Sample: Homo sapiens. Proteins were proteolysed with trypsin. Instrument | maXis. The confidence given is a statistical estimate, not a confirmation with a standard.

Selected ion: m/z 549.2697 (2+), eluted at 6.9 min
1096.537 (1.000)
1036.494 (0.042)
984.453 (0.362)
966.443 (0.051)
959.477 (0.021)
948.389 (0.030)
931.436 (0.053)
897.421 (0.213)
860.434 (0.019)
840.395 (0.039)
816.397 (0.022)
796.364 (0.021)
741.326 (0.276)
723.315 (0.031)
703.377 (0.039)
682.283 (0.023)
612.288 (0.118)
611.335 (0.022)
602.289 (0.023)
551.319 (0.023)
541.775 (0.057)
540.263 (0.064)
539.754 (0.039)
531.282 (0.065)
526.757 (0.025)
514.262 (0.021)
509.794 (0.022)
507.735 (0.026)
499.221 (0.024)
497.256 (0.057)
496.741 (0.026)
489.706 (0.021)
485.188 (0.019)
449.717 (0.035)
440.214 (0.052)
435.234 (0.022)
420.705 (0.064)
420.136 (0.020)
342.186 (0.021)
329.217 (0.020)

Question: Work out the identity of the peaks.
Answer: y7++ = 420.705, y8-H2O++ = 440.214, y4 = 497.256, parent-H2O++ = 540.263, y5 = 612.288, y6-H2O = 723.315, y6 = 741.326, y7 = 840.395, y8 = 897.421, y9-H2O = 966.443, y9 = 984.453

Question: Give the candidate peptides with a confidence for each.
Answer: LSGVEDGHQR
Certainty: 0.99

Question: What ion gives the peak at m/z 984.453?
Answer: For m/z 984.453, the assignment is y9: the last 9 residues (SGVEDGHQR), charge 1+.

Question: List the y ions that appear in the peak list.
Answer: y4, y5, y6, y7, y8 and y9.